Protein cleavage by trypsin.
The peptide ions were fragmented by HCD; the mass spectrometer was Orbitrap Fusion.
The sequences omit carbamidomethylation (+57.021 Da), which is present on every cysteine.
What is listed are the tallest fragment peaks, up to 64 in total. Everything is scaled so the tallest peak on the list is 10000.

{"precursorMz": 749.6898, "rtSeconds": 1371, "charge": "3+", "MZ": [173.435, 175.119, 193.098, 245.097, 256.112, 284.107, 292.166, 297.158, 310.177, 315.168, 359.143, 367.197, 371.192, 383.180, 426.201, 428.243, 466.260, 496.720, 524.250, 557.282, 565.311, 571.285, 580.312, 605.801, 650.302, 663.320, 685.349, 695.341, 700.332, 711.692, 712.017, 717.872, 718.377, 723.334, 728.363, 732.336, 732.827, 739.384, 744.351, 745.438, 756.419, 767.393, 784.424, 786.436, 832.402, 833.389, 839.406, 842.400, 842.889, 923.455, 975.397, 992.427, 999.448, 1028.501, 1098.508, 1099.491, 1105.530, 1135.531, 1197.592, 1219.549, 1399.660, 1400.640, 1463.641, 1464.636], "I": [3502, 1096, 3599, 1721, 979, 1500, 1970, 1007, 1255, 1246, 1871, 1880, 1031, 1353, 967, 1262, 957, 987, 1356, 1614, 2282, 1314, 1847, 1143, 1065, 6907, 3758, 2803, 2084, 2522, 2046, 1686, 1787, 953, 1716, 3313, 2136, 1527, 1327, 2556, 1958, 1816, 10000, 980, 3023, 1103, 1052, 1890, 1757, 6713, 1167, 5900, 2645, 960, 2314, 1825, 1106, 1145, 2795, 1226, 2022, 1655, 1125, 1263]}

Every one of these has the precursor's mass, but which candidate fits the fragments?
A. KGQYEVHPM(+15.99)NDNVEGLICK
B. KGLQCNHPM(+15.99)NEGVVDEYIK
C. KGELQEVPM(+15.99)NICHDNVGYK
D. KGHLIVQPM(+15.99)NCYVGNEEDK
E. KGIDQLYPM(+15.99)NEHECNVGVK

Answer: C
Count the b and y ions that match: 1 for A, 0 for B, 17 for C, 0 for D and 0 for E.

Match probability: 0.99
Assignments: y2+ +YK (310.18) | y3+ +G (367.20) | y4+ +V (466.26) | y5+ +N (580.31) | y6+ +D (695.34) | y7+ +H (832.40) | y8+ +C (992.43) | y8++ (496.72) | y9+ +I (1105.53) | y10+ +N (1219.55) | y12+ +PM(+15.99) (1463.64) | y12++ (732.34) | b3+ +KGE (315.17) | b4+ +L (428.24) | b6+ +QE (685.35) | b7+ +V (784.42) | b9+ +PM(+15.99) (1028.50) | y2-H2O+ (292.17) | y8-NH3+ (975.40) | y12-CH4SO++ (700.33) | b3-H2O+ (297.16) | b7-NH3+ (767.39) | p-CH4SO+++ (728.36) | ELQ internal (371.19) | y12+ M+1 (1464.64)